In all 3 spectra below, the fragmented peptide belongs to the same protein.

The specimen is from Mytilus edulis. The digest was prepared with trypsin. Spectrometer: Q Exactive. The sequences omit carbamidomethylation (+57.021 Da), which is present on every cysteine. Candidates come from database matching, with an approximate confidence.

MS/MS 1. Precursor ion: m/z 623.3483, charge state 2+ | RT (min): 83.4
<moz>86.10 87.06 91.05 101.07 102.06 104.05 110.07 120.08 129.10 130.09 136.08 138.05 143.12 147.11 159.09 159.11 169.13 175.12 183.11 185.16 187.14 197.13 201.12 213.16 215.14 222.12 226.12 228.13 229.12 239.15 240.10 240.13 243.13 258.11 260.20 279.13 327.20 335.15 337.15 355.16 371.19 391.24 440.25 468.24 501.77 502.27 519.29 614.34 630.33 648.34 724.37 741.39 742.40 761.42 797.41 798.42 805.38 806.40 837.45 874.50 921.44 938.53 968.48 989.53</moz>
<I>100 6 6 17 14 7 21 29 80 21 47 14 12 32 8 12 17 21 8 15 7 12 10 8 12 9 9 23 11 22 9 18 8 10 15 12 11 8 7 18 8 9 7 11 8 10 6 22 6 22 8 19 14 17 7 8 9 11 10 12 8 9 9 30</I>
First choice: QKDLLEQMLK
Confidence: secure
Peak labels:
147.11	y1
260.20	y2
391.24	y3
519.29	y4
648.34	y5
761.42	y6
874.50	y7
989.53	y8
129.10	y1-H2O
130.09	y1-NH3
502.27	y4-NH3
630.33	y5-H2O
239.15	b2-H2O
240.13	b2-NH3
355.16	b3-NH3
468.24	b4-NH3
837.45	b7-H2O
968.48	b8-H2O
101.07	a1
614.34	p-H2O 2+
201.12	DL-CO internal
215.14	LE-CO internal
229.12	DL internal
240.10	EQ-H2O internal
243.13	LE internal
258.11	EQ internal
371.19	LEQ internal
86.10	immonium L/I
102.06	immonium E
104.05	immonium M

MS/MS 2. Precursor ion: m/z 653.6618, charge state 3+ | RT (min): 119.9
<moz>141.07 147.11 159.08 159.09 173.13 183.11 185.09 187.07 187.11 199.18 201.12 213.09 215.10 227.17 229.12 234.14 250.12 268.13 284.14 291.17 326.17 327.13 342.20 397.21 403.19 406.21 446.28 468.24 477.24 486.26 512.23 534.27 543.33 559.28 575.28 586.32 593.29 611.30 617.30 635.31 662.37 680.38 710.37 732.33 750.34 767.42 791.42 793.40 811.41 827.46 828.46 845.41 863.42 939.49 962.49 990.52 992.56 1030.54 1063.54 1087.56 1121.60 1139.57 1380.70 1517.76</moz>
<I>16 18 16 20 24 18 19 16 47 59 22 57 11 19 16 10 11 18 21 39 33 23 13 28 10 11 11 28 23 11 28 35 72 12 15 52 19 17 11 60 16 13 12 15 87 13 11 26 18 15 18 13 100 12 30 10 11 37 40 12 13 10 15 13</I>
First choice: ADPDLPSTVTVLDTGWGSK
Confidence: secure
Peak labels:
147.11	y1
234.14	y2
291.17	y3
477.24	y4
534.27	y5
635.31	y6
750.34	y7
863.42	y8
962.49	y9
1063.54	y10
187.07	b2
512.23	b5
617.30	y6-H2O
732.33	y7-H2O
845.41	y8-H2O
159.08	a2
326.17	PDL internal
486.26	PSTVT internal
611.30	PDLPST internal
159.09	immonium W

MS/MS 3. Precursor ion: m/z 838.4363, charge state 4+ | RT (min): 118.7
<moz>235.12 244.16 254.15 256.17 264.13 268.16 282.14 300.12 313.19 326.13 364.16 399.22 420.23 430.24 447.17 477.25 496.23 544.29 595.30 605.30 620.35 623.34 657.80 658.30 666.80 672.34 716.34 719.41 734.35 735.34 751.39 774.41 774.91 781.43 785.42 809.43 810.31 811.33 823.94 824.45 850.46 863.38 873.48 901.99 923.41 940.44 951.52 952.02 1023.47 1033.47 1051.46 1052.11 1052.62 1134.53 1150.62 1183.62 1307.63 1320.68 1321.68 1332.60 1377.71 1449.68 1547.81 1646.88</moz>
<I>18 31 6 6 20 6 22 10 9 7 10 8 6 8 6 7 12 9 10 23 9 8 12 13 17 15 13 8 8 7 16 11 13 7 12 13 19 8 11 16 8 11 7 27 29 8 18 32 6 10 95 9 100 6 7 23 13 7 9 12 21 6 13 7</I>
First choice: STEEPHELQPTTVVGVVGIGHMPGIIQNWPK
Confidence: secure
Peak labels:
244.16	y2
430.24	y3
544.29	y4
672.34	y5
785.42	y6
1183.62	y10
1320.68	y11
1377.71	y12
1547.81	y14
774.41	y14 2+
1646.88	y15
823.94	y15 2+
873.48	y16 2+
901.99	y17 2+
951.52	y18 2+
1150.62	y22 2+
447.17	b4
810.31	b7
923.41	b8
1051.46	b9
1449.68	b13
264.13	y4-NH3 2+
300.12	b3-H2O
1033.47	b9-H2O
1332.60	b12-H2O
666.80	b12-H2O 2+
716.34	b13-H2O 2+
1023.47	a9
235.12	PH internal
256.17	VVG internal
268.16	PGI internal
313.19	GVVG internal
326.13	GHM internal
364.16	EPH internal
399.22	PTTV internal
477.25	PHEL internal
605.30	PHELQ internal
774.91	y14 2+ isotope
824.45	y15 2+ isotope
952.02	y18 2+ isotope
1321.68	y11 isotope

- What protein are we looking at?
  TraB domain-containing protein (MEDL_27325, A0A8S3RWN0).

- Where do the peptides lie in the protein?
  ADPDLPSTVTVLDTGWGSK (59-77), QKDLLEQMLK (236-245), STEEPHELQPTTVVGVVGIGHMPGIIQNWPK (279-309).

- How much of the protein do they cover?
  In residues: 60 of 363, or 17%.